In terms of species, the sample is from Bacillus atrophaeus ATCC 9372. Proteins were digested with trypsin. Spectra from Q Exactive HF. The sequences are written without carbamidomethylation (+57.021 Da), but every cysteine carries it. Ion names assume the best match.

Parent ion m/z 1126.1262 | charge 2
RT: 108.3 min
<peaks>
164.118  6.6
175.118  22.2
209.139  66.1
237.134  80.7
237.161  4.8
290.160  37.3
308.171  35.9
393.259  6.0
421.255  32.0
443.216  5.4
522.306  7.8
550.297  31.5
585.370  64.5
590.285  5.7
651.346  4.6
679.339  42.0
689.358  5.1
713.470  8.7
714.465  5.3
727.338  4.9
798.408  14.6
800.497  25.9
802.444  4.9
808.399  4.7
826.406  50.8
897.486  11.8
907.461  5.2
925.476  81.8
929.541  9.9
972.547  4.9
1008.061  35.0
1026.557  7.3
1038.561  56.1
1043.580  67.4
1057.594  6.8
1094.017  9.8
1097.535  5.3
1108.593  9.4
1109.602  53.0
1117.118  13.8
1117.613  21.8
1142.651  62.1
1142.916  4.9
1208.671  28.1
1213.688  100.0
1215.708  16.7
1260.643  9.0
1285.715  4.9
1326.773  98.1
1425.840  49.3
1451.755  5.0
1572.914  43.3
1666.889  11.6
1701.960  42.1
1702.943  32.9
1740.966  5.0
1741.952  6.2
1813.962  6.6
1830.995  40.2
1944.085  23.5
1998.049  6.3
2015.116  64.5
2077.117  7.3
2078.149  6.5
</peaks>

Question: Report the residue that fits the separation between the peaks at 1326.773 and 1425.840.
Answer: Subtraction gives 99.067, which matches the residue mass of valine (V) (99.068).

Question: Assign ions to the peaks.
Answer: 175.118 y1 +R, 585.370 y5, 713.470 y6 +K, 800.497 y7 +S, 929.541 y8 +E, 1043.580 y9 +N, 1142.651 y10 +V, 1213.688 y11 +A, 1326.773 y12 +L, 1425.840 y13 +V, 1572.914 y14 +F, 1701.960 y15 +E, 1830.995 y16 +E, 1944.085 y17 +L, 972.547 y17++, 2015.116 y18 +A, 1008.061 y18++, 1057.594 y19++ +V, 237.134 b2 +HV, 308.171 b3 +A, 421.255 b4 +L, 550.297 b5 +E, 679.339 b6 +E, 826.406 b7 +F, 925.476 b8 +V, 1038.561 b9 +L, 1109.602 b10 +A, 1208.671 b11 +V, 1451.755 b13 +NE, 1666.889 b15 +SK, 2077.117 b19, 1026.557 y9-NH3, 1813.962 y16-NH3, 290.160 b3-H2O, 808.399 b7-H2O, 907.461 b8-H2O, 209.139 a2, 393.259 a4, 522.306 a5, 651.346 a6, 798.408 a7, 897.486 a8, 1117.118 precursor-H2O++, 1117.613 precursor-NH3++, 443.216 internal ALEE

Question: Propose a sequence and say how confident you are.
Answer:
- HVALEEFVLAVNESKPSLIR 0.99

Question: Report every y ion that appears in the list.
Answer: y1, y5, y6, y7, y8, y9, y10, y11, y12, y13, y14, y15, y16, y17, y18 and y19.

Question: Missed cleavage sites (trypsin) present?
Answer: Count: 0.